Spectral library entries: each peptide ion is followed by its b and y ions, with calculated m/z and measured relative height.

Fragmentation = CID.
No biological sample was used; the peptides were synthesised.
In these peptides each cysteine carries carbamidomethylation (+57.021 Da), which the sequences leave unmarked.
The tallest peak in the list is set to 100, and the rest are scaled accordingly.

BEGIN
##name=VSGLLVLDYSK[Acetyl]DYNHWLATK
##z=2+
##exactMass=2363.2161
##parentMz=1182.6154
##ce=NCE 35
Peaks
m=357.213 i=2 [b_4]
m=432.282 i=15 [y_4]
m=470.297 i=27 [b_5]
m=569.366 i=17 [b_6]
m=609.342 i=4 [b_11²⁺]
m=618.361 i=28 [y_5]
m=659.333 i=3 [y_10²⁺]
m=666.856 i=2 [b_12²⁺]
m=682.450 i=12 [b_7]
m=702.849 i=3 [y_11²⁺]
m=748.388 i=7 [b_13²⁺]
m=755.420 i=20 [y_6]
m=784.381 i=5 [y_12²⁺]
m=797.477 i=21 [b_8]
m=805.409 i=2 [b_14²⁺]
m=841.894 i=3 [y_13²⁺]
m=869.463 i=20 [y_7]
m=873.938 i=6 [b_15²⁺]
m=898.436 i=27 [y_14²⁺]
m=947.970 i=36 [y_15²⁺]
m=960.540 i=14 [b_9]
m=966.978 i=6 [b_16²⁺]
m=1004.512 i=31 [y_16²⁺]
m=1023.520 i=5 [b_17²⁺]
m=1032.526 i=69 [y_8]
m=1047.572 i=14 [b_10]
m=1059.039 i=6 [b_18²⁺]
m=1061.054 i=4 [y_17²⁺]
m=1089.565 i=30 [y_18²⁺]
m=1109.563 i=11 [b_19²⁺]
m=1133.081 i=16 [y_19²⁺]
m=1147.553 i=56 [y_9]
m=1217.678 i=6 [b_11]
m=1317.659 i=42 [y_10]
m=1332.705 i=21 [b_12]
m=1404.691 i=83 [y_11]
m=1495.768 i=8 [b_13]
m=1567.754 i=100 [y_12]
m=1609.811 i=5 [b_14]
m=1682.781 i=89 [y_13]
m=1746.870 i=20 [b_15]
m=1795.865 i=73 [y_14]
m=1894.933 i=19 [y_15]
m=1932.949 i=18 [b_16]
END

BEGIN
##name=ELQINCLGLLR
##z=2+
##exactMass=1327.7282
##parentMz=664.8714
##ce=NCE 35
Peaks
m=243.134 i=5 [b_2]
m=288.203 i=26 [y_2]
m=371.193 i=16 [b_3]
m=401.287 i=21 [y_3]
m=423.237 i=3 [y_7²⁺]
m=458.309 i=85 [y_4]
m=479.779 i=3 [y_8²⁺]
m=484.277 i=11 [b_4]
m=543.808 i=52 [y_9²⁺]
m=571.393 i=23 [y_5]
m=598.320 i=12 [b_5]
m=600.350 i=7 [y_10²⁺]
m=731.423 i=45 [y_6]
m=758.350 i=8 [b_6]
m=845.466 i=100 [y_7]
m=871.434 i=14 [b_7]
m=928.456 i=7 [b_8]
m=958.550 i=49 [y_8]
m=1041.540 i=12 [b_9]
m=1086.609 i=13 [y_9]
m=1154.624 i=13 [b_10]
END

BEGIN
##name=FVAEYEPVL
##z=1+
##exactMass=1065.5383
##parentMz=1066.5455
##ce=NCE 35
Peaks
m=328.223 i=5 [y_3]
m=447.224 i=4 [b_4]
m=457.266 i=7 [y_4]
m=610.287 i=8 [b_5]
m=620.329 i=5 [y_5]
m=739.330 i=100 [b_6]
m=749.372 i=3 [y_6]
m=820.409 i=8 [y_7]
m=836.383 i=7 [b_7]
m=919.477 i=2 [y_8]
m=935.451 i=58 [b_8]
END